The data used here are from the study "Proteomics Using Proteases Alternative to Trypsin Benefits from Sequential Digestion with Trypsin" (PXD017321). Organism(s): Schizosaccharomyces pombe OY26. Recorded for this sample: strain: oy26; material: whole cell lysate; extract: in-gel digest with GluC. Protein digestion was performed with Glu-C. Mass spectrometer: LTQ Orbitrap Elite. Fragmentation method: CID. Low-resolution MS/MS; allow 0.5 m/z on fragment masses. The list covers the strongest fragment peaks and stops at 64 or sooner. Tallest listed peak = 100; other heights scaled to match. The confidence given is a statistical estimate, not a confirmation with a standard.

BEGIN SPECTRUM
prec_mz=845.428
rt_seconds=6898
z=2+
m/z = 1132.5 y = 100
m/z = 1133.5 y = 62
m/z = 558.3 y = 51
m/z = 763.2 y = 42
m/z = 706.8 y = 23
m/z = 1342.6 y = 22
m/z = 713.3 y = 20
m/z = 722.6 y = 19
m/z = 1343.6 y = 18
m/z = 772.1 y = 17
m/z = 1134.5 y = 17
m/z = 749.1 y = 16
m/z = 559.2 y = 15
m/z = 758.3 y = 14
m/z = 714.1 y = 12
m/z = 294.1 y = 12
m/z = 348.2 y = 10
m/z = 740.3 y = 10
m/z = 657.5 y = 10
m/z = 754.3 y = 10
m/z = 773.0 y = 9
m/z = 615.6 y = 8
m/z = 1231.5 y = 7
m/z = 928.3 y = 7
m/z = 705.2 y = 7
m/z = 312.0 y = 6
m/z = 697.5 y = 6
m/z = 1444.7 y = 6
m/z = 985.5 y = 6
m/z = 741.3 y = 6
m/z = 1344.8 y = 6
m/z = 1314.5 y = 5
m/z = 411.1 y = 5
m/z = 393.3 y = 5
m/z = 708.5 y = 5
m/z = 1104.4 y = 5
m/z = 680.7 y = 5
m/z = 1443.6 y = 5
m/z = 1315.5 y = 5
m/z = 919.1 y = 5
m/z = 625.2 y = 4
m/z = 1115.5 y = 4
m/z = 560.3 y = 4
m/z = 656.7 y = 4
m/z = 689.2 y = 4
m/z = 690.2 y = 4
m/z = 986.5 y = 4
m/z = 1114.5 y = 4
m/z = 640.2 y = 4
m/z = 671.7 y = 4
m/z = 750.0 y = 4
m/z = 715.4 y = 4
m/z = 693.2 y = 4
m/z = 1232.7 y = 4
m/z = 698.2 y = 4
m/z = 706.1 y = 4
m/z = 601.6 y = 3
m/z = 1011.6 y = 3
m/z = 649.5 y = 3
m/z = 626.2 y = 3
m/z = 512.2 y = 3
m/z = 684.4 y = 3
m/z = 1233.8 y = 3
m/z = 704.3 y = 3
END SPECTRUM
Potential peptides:
#1 LNFHLDTSGFPITVE, 99%
Elemental formula: C78H116N18O24 | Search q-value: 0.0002 | Protein match: Uncharacterized but2-like protein C27D7.11c (SPAC27D7.11c, O42665) | Residues: 362-376 | Precursor neutral mass: 1688.841 Da
Labelled peaks:
y3	348.2
b4	512.2
y5	558.3
y5 13C	559.2
b11++	615.6
b5	625.2
y6	705.2
y6 13C	706.1
b13-H2O++	713.3
b6	740.3
b6 13C	741.3
b14++	772.1
b8	928.3
b9	985.5
b9 13C	986.5
a10	1104.4
b10-H2O	1114.5
b10-NH3	1115.5
b10	1132.5
b10 13C	1133.5
b12	1342.6
b12 13C	1343.6
b13	1443.6
y13-H2O	1444.7